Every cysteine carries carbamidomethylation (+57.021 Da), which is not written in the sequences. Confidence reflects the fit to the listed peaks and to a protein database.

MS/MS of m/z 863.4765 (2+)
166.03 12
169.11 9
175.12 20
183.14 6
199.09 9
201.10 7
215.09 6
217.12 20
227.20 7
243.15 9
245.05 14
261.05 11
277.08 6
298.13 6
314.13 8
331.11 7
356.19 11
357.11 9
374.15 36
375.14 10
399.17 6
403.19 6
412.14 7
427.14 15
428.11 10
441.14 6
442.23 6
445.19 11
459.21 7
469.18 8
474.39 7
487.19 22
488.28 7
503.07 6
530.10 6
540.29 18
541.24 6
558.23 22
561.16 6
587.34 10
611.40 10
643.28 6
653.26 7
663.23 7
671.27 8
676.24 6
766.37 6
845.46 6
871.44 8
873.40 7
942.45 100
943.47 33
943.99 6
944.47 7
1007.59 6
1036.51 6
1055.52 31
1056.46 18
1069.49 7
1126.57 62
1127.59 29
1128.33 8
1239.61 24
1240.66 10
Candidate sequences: {"IMELIALPEEIALDR": "secure, 99%"}
Modified residues: none
Elemental formula: C77H132N18O24S
Mass error: +0.1 ppm
Bond coverage: 10 of 14
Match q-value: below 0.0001
Order taken from the database: I1-M2, I11-A12, L13-D14
Ion assignments:
942.45  y(8)+
1126.57  y(10)+
374.15  b(3)+
943.47  y(8)+ 13C
1055.52  y(9)+
1127.59  y(10)+ 13C
1239.61  y(11)+
487.19  b(4)+
217.12  a(2)+
175.12  y(1)+
1056.46  y(9)+ 13C
245.05  b(2)+
356.19  b(3)-H2O+
587.34  y(5)+
1240.66  y(11)+ 13C
375.14  b(3)+ 13C
611.40  y(11)-H2O++
671.27  b(6)+
469.18  b(4)-H2O+
653.26  b(6)-H2O+
488.28  b(4)+ 13C
227.20  b(2)-H2O+
459.21  a(4)+
403.19  y(3)+
845.46  y(7)+
643.28  a(6)+
766.37  b(7)-H2O+

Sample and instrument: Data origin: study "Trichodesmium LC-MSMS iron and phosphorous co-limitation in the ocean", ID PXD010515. The sample was prepared from Trichodesmium erythraeum IMS101. Conditions of this sample: strain: IMS101. Cleaved with trypsin. Acquisition instrument: Orbitrap Fusion. Fragments were measured at unit resolution, so match them within 0.5 m/z.